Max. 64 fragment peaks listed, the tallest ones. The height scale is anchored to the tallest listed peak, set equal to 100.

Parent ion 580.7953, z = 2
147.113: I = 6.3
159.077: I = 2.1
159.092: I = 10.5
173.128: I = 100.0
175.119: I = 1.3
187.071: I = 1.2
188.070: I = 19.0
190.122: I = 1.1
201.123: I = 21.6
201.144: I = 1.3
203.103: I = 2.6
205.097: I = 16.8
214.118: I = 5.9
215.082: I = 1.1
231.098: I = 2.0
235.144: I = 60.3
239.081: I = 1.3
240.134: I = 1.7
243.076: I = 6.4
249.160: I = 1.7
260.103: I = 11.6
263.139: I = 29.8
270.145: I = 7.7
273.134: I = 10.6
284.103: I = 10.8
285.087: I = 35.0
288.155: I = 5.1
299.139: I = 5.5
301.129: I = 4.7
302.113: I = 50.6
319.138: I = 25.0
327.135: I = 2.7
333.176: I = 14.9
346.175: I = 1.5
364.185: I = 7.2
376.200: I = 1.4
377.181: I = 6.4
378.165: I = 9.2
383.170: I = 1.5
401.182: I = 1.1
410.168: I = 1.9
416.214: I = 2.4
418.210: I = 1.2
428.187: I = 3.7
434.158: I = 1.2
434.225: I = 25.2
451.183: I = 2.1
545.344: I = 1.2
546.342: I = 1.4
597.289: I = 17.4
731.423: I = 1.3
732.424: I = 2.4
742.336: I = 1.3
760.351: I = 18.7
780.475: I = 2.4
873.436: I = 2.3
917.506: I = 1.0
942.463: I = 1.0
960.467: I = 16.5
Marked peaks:
147.11 y1+
333.18 y3+
434.23 y4+
597.29 y5+
760.35 y6+
873.44 y7+
960.47 y8+
201.12 b2+
288.16 b3+
416.21 y4-H2O+
742.34 y6-H2O+
942.46 y8-H2O+
270.15 b3-H2O+
173.13 a2+
346.18 internal SLY-H2O
364.19 internal SLY
451.18 internal YTGE
Peptide call: SISLYYTGEK - firm
PTMs: none
Monoisotopic mass: 1159.5761 Da
Precursor error: -0.0 ppm
Share of listed intensity explained: 41%
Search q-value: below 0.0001
From protein: Nucleolin (NCL, P19338)
Protein positions: 458-467
Species: Homo sapiens
Order not shown by the fragments: S1-I2, G8-E9

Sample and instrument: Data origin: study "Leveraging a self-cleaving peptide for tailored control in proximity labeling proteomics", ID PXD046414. The material is from Homo sapiens. Conditions of this sample: material: cells; extract: streptavidin pull-down of biotinylated proteins. Proteolysis: trypsin. MS used: Q Exactive HF. Charge deconvolution was applied to those fragments whose charge was readable.